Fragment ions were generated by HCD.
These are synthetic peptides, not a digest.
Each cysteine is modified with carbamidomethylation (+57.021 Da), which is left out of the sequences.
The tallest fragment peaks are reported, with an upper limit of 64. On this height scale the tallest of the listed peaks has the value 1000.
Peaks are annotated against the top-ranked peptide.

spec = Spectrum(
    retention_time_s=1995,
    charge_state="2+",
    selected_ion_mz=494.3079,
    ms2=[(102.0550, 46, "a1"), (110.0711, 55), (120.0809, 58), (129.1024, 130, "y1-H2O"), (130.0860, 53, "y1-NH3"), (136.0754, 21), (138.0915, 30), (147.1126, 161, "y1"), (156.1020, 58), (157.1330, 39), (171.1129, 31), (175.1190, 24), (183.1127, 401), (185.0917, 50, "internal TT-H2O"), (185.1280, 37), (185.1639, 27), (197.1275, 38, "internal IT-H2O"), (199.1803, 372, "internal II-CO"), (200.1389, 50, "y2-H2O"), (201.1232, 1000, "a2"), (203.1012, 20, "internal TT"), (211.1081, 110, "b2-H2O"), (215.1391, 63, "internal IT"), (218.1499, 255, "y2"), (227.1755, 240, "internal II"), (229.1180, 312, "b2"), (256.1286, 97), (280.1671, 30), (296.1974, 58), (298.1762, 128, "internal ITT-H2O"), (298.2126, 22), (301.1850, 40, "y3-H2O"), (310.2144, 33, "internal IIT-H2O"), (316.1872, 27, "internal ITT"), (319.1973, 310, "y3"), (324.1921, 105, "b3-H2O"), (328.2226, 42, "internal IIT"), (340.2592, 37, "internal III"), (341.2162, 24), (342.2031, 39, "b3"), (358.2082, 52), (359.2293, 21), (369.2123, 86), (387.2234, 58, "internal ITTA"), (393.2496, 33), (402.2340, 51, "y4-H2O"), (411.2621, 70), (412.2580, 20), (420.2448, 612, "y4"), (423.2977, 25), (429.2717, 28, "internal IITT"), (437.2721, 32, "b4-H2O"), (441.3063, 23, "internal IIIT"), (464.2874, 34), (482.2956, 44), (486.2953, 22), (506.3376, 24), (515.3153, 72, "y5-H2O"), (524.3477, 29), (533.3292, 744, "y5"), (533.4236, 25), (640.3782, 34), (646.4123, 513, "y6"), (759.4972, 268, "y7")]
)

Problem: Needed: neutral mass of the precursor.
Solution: That works out to 986.601 Da: (m/z − 1.00728) × 2.

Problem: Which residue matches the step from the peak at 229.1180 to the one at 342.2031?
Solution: Observed difference: 113.0851. Matching residue: leucine or isoleucine (L/I). Residue mass: 113.0841.

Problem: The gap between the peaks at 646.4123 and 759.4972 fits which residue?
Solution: They sit 113.0849 apart, and that matches leucine or isoleucine (L/I) (residue mass 113.0841).

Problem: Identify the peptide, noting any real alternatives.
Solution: EVIIITTAK
Assignment confidence: confident, 99%

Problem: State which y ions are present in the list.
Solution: y1, y2, y3, y4, y5, y6 and y7.

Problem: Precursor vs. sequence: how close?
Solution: The calculated m/z is 494.3079, so the error is +0.1 ppm.

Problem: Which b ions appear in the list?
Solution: b2 and b3.